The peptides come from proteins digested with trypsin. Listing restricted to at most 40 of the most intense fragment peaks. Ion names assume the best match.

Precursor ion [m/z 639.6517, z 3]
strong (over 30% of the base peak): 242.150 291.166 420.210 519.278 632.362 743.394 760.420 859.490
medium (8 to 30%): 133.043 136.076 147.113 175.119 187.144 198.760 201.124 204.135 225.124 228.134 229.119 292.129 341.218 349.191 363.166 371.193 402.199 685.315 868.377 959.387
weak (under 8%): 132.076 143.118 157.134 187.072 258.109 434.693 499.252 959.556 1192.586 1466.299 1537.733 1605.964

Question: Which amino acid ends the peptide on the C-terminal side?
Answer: K, that is, lysine.

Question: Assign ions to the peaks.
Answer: 133.043 Imm-C(cam), 147.113 y1, 187.072 GE internal, 201.124 VE-CO internal, 204.135 y2, 225.124 b2-NH3, 228.134 VQ internal, 229.119 VE internal, 242.150 b2, 258.109 QE internal, 291.166 y3, 341.218 VQL internal, 371.193 b3, 402.199 y4-H2O, 420.210 y4, 499.252 b4, 519.278 y5, 632.362 y6, 685.315 b6, 743.394 y7-NH3, 760.420 y7, 859.490 y8, 959.387 b8

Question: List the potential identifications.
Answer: LQEQGENC[+57.0215]VVQLVESGK [0.99]

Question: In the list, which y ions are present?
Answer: y1, y2, y3, y4, y5, y6, y7 and y8.

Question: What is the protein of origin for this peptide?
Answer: Paramyosin (A0A3Q0KFC9), residues 50 to 66 (shared; other genes: 1).

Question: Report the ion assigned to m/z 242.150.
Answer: Ion b2 is the peak at m/z 242.150: the first 2 residues (LQ), charge 1+.

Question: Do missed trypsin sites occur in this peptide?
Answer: There are none.